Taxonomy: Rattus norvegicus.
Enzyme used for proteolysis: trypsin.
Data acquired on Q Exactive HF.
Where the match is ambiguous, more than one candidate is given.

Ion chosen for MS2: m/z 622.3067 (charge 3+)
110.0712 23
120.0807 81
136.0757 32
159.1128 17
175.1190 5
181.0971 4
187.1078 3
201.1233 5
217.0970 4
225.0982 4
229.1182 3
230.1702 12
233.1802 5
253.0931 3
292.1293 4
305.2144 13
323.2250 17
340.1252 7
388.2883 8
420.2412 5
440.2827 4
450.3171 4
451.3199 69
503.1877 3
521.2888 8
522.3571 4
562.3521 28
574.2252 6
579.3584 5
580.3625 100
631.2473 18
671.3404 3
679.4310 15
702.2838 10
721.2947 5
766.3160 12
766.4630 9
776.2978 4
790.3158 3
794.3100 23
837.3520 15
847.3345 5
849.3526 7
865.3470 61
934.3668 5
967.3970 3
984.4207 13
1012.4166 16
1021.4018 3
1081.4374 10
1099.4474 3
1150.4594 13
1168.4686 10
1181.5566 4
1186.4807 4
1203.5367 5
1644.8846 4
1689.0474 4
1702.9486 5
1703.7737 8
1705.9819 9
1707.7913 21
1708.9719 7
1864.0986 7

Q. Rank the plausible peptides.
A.
1. YQSHDYAFSSVEK(+304.21), probability 0.99

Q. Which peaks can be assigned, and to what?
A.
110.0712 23 imm(H)
120.0807 81 imm(F)
136.0757 32 imm(Y)
159.1128 17 internal-SV-28
175.1190 5 n/a
181.0971 4 n/a
187.1078 3 internal-SV
201.1233 5 internal-VE-28
217.0970 4 n/a
225.0982 4 internal-SH
229.1182 3 internal-VE
230.1702 12 n/a
233.1802 5 n/a
253.0931 3 internal-HD
292.1293 4 b2
305.2144 13 cleaved tag
323.2250 17 n/a
340.1252 7 internal-SHD
388.2883 8 n/a
420.2412 5 n/a
440.2827 4 n/a
450.3171 4 n/a
451.3199 69 y1
503.1877 3 internal-SHDY
521.2888 8 n/a
522.3571 4 n/a
562.3521 28 y2-18
574.2252 6 n/a
579.3584 5 n/a
580.3625 100 y2
631.2473 18 b5
671.3404 3 n/a
679.4310 15 y3
702.2838 10 n/a
721.2947 5 n/a
766.3160 12 a6
766.4630 9 y4
776.2978 4 b6-18
790.3158 3 n/a
794.3100 23 b6
837.3520 15 a7
847.3345 5 b7-18
849.3526 7 n/a
865.3470 61 b7
934.3668 5 n/a
967.3970 3 n/a
984.4207 13 a8
1012.4166 16 b8
1021.4018 3 n/a
1081.4374 10 b9-18
1099.4474 3 b9
1150.4594 13 n/a
1168.4686 10 b10-18
1181.5566 4 n/a
1186.4807 4 b10
1203.5367 5 n/a
1644.8846 4 n/a
1689.0474 4 n/a
1702.9486 5 n/a
1703.7737 8 n/a
1705.9819 9 n/a
1707.7913 21 n/a
1708.9719 7 n/a
1864.0986 7 n/a

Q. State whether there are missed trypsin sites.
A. No site was missed.

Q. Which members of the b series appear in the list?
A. b2, b5, b6, b7, b8, b9 and b10.

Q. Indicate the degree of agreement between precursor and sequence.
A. m/z (calc) = 622.3061; error = +1.0 ppm.